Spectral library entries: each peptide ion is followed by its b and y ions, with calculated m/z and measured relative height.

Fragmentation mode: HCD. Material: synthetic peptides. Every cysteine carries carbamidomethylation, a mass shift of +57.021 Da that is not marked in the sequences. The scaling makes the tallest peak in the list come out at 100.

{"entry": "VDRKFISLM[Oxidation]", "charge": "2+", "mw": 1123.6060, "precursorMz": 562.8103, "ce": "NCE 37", "productMz": [959.567, 846.483, 759.451, 646.367, 499.299, 480.287, 479.253, 455.763, 423.745, 380.229, 371.204, 366.169, 323.687, 279.137, 215.103, 166.053], "height": [11.00, 23.00, 24.00, 23.00, 11.00, 5.00, 1.00, 3.00, 10.00, 4.00, 9.00, 4.00, 4.00, 20.00, 2.00, 100.00], "ann": ["b8", "b7", "b6", "b5", "b4", "b8^2", "y4", "y7^2", "b7^2", "b6^2", "b3", "y3", "b5^2", "y2", "b2", "y1"]}

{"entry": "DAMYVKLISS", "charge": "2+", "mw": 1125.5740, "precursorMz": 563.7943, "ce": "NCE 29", "productMz": [1021.539, 940.517, 934.507, 821.423, 809.477, 708.339, 646.413, 580.244, 547.345, 481.175, 470.762, 419.250, 411.215, 405.242, 318.112, 306.166, 193.082, 187.071, 106.050], "height": [7.00, 21.00, 36.01, 54.00, 87.99, 7.00, 89.01, 24.00, 60.99, 34.01, 17.00, 4.00, 2.00, 3.00, 77.98, 4.00, 100.00, 62.99, 39.99], "ann": ["b9", "y8", "b8", "b7", "y7", "b6", "y6", "b5", "y5", "b4", "y8^2", "y4", "b7^2", "y7^2", "b3", "y3", "y2", "b2", "y1"]}

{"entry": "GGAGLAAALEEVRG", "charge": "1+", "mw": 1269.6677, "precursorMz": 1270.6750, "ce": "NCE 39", "productMz": [1213.654, 1195.643, 915.489, 844.452, 773.415, 702.378, 682.388, 589.294, 569.304, 498.267, 460.251, 427.230, 356.193, 331.209, 243.109, 232.140, 186.087], "height": [35.01, 11.00, 13.00, 10.00, 10.00, 10.00, 9.00, 12.00, 31.01, 37.01, 43.99, 46.00, 26.00, 100.00, 39.99, 15.00, 10.00], "ann": ["y13", "b13", "y9", "y8", "y7", "y6", "b9", "y5", "b8", "b7", "y4", "b6", "b5", "y3", "b4", "y2", "b3"]}

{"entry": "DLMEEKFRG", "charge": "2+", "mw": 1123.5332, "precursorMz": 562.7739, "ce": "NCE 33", "productMz": [896.429, 765.389, 636.346, 525.258, 507.304, 505.260, 489.201, 448.718, 383.198, 379.209, 360.159, 318.677, 254.156, 232.140, 229.118], "height": [79.98, 96.00, 68.02, 6.00, 42.99, 33.01, 5.00, 100.00, 11.00, 27.00, 13.00, 5.00, 3.00, 10.00, 85.99], "ann": ["y7", "y6", "y5", "b8^2", "y4", "y8^2", "b4", "y7^2", "y6^2", "y3", "b3", "y5^2", "y4^2", "y2", "b2"]}